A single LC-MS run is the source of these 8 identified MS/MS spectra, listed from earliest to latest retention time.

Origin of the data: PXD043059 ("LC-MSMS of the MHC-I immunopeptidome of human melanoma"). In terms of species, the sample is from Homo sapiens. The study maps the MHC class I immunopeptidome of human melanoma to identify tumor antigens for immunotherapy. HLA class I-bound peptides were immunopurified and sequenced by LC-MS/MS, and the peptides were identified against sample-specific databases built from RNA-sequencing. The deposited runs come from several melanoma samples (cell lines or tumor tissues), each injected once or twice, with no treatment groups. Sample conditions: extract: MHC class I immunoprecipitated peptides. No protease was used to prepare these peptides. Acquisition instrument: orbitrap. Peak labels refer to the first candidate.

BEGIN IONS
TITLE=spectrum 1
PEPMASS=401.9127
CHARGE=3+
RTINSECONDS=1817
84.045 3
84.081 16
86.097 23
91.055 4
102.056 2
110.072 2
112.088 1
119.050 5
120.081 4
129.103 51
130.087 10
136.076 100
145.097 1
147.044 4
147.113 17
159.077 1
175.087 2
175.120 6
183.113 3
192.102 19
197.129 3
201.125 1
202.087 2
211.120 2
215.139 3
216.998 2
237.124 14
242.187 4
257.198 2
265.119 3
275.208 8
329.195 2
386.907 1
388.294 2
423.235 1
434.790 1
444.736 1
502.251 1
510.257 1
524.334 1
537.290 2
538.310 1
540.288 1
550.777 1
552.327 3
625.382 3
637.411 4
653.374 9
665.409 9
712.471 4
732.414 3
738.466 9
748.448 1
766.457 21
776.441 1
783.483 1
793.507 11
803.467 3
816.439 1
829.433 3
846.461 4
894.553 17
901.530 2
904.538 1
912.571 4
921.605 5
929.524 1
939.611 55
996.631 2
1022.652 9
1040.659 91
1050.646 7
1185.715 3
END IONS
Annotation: 84.081 imm(K-NH3); 86.097 imm(L/I); 112.088 imm(R-NH3); 129.103 y1-H2O; 130.087 y1-NH3; 136.076 imm(Y); 147.113 y1; 237.124 a2; 242.187 internal LK; 257.198 y2-H2O; 265.119 b2; 275.208 y2; 329.195 internal TAR; 388.294 y3; 434.790 y8(2+); 712.471 y7; 816.439 b8; 901.530 a9; 929.524 b9; 939.611 y9; 1022.652 y10-H2O; 1040.659 y10
Sequence: YTARPGGILKK - 0.99
Calculated monoisotopic mass: 1202.7135 Da
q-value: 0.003

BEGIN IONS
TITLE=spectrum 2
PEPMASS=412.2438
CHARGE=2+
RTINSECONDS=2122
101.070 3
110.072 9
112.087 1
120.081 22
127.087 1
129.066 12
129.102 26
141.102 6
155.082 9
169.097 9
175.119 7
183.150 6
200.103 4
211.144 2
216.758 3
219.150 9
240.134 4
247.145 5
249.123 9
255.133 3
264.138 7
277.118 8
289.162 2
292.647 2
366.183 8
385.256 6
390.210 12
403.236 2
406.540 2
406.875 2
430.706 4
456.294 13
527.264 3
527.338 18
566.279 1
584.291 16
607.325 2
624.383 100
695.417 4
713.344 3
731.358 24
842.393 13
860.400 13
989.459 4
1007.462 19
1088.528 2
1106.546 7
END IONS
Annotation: 101.070 a2; 112.087 imm(R-NH3); 129.066 b2; 175.119 y1; 200.103 b3; 240.134 internal AAP; 385.256 y3; 403.236 p-H2O(2+); 456.294 y4; 624.383 y6; 695.417 y7
Sequence: GAAPAAPLR - 0.99
Calculated monoisotopic mass: 822.4712 Da
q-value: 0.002
Looks chimeric with: KVFEFGHTNR/3 at m/z 412.22, with 289.162 y2; 390.210 y3; 584.291 y5; 731.358 y6; 860.400 y7; 1106.546 y9

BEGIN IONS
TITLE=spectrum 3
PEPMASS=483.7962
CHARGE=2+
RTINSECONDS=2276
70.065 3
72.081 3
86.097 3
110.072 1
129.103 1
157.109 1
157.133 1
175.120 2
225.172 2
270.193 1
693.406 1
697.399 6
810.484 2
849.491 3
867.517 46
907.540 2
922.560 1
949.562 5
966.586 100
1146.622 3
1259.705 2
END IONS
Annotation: 70.065 imm(P); 72.081 imm(V); 86.097 imm(L/I); 270.193 b2; 693.406 b7; 697.399 y7; 810.484 y8; 966.586 p
Sequence: RLPGPTARV - 0.90
Calculated monoisotopic mass: 965.5770 Da
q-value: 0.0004

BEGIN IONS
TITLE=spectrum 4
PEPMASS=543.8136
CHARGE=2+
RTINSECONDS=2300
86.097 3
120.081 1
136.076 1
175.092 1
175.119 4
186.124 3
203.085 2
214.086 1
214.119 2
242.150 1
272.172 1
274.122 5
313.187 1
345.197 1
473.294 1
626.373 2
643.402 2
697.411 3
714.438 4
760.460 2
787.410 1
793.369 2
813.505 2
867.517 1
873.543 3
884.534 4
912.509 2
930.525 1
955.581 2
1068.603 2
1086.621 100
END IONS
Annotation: 175.092 a2; 175.119 y1; 203.085 b2; 242.150 internal AAV; 274.122 b3; 313.187 internal AAVA; 473.294 y4; 626.373 y6-NH3; 643.402 y6; 697.411 y7-NH3; 714.438 y7; 813.505 y8; 867.517 y9-NH3; 912.509 b10; 955.581 y10; 1086.621 p
Sequence: MAAVAAVAARR - 0.99
Calculated monoisotopic mass: 1085.6128 Da
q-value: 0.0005

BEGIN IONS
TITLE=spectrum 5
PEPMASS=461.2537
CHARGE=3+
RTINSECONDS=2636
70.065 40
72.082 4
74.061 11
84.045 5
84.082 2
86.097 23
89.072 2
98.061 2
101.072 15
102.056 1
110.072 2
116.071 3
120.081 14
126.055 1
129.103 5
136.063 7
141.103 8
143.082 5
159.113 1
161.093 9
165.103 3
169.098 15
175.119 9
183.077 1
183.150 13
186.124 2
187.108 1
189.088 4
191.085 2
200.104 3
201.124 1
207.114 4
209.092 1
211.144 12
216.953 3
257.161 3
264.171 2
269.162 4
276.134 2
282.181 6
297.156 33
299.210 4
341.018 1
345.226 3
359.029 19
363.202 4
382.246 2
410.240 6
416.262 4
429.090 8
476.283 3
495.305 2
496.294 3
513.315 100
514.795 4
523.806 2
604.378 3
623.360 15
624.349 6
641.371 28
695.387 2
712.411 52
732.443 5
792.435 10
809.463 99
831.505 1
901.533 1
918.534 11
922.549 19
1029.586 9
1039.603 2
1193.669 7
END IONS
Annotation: 72.082 imm(V); 74.061 a1; 84.045 imm(Q-NH3); 84.082 imm(K-NH3); 86.097 imm(L/I); 101.072 imm(Q); 120.081 imm(F); 161.093 a2; 175.119 y1; 189.088 b2; 363.202 y3; 416.262 y7(2+); 476.283 y4; 514.795 y9-H2O(2+); 523.806 y9(2+); 604.378 y5; 732.443 y6; 831.505 y7; 918.534 y8; 1029.586 y9-NH3; 1193.669 y10
Sequence: TSFQSVQKITSR - 0.99
Calculated monoisotopic mass: 1380.7361 Da
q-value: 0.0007
Looks chimeric with: LPAQPAGLR/2 at m/z 461.78, with 211.144 b2; 282.181 b3; 345.226 y3; 410.240 b4; 513.315 y5; 641.371 y6; 712.411 y7; 809.463 y8

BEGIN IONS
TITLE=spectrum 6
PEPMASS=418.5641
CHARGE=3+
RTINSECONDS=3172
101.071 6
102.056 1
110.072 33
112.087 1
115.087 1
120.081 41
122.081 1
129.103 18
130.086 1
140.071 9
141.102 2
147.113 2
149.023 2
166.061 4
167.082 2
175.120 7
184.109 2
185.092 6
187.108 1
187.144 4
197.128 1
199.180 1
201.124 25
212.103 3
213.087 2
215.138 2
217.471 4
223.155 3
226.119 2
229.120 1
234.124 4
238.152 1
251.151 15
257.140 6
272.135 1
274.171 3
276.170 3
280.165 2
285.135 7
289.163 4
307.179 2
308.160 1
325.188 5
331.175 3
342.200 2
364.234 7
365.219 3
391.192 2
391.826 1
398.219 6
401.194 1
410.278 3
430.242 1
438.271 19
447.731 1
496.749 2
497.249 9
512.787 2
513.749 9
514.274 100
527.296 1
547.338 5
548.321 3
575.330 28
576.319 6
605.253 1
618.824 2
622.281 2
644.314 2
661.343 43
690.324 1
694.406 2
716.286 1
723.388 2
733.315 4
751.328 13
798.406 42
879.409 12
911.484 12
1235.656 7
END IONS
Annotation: 101.071 a1; 110.072 imm(H); 112.087 imm(R-NH3); 120.081 imm(F); 175.120 y1; 187.144 internal TI-CO; 197.128 internal TI-H2O; 212.103 b2-H2O; 213.087 b2-NH3; 215.138 internal TI; 223.155 internal LH-CO; 226.119 internal PQ; 251.151 internal LH; 257.140 internal HF-CO; 272.135 y2-NH3; 285.135 internal HF; 289.163 y2; 325.188 b3-H2O; 331.175 y5(2+); 364.234 internal ILH; 391.192 y6-NH3(2+); 398.219 internal LHF; 438.271 b4-H2O; 447.731 y7-NH3(2+); 497.249 y4-NH3; 512.787 y8(2+); 514.274 y4; 575.330 b5-H2O; 576.319 b5-NH3; 644.314 y5-NH3; 661.343 y5; 723.388 b6-NH3; 798.406 y6; 911.484 y7
Sequence: QTILHFPQNR - 0.99
Calculated monoisotopic mass: 1252.6677 Da
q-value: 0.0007

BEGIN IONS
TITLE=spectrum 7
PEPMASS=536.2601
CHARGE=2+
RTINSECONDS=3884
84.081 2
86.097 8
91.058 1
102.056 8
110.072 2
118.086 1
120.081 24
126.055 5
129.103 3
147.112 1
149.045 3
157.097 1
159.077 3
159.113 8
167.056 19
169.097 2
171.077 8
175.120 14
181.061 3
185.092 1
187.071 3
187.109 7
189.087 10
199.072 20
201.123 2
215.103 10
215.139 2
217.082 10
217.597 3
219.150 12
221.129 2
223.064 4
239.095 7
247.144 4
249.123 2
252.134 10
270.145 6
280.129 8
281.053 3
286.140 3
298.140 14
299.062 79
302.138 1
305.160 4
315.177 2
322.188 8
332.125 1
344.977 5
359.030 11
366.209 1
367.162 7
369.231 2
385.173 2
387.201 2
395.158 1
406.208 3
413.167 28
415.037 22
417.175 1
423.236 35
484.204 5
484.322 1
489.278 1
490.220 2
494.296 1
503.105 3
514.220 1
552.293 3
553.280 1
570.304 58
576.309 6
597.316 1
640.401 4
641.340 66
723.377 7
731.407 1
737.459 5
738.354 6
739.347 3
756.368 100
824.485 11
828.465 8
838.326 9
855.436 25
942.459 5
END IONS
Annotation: 102.056 a1; 120.081 imm(F); 159.077 internal DA-CO; 159.113 internal SV-CO; 169.097 internal SV-H2O; 175.120 y1; 187.071 internal DA; 187.109 internal SV; 189.087 a2; 199.072 b2-H2O; 215.103 internal VD; 217.082 b2; 221.129 internal FT-CO; 249.123 internal FT; 286.140 internal VDA; 298.140 b3-H2O; 305.160 y2-NH3; 322.188 y2; 406.208 y3-NH3; 413.167 b4-H2O; 423.236 y3; 484.204 b5-H2O; 552.293 y4-H2O; 553.280 y4-NH3; 570.304 y4; 641.340 y5; 738.354 y6-H2O; 739.347 y6-NH3; 756.368 y6; 855.436 y7
Sequence: ESVDAFTFR - 0.99
Calculated monoisotopic mass: 1070.5033 Da
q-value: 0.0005

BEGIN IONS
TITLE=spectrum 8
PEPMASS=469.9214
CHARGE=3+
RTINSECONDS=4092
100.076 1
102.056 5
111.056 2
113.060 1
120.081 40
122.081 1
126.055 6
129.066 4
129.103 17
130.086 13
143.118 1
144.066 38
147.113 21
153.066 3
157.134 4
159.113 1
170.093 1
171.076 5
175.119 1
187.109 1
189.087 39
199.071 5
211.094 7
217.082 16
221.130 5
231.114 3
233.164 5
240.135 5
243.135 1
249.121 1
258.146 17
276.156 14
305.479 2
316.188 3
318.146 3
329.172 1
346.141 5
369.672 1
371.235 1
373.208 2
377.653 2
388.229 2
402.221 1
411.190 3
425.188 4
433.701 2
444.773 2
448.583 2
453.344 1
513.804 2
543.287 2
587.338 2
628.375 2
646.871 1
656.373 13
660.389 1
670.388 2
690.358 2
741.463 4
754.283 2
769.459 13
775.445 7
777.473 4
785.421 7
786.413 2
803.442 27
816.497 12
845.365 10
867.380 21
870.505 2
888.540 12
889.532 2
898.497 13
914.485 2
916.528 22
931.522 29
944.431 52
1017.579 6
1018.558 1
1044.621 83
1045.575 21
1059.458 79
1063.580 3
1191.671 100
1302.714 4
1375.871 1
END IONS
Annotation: 102.056 imm(E); 120.081 imm(F); 129.103 y1-H2O; 130.086 y1-NH3; 147.113 y1; 189.087 a2; 199.071 b2-H2O; 217.082 b2; 221.130 internal TF-CO; 231.114 internal TF-H2O; 243.135 internal IE; 249.121 internal TF; 258.146 y2-H2O; 276.156 y2; 346.141 b3-H2O; 513.804 y9-H2O(2+); 587.338 y10-H2O(2+); 646.871 y11(2+); 660.389 y6; 816.497 y7; 914.485 y8-NH3; 931.522 y8; 1191.671 y10
Sequence: DTFLDRTGLIEK - 0.99
Calculated monoisotopic mass: 1406.7405 Da
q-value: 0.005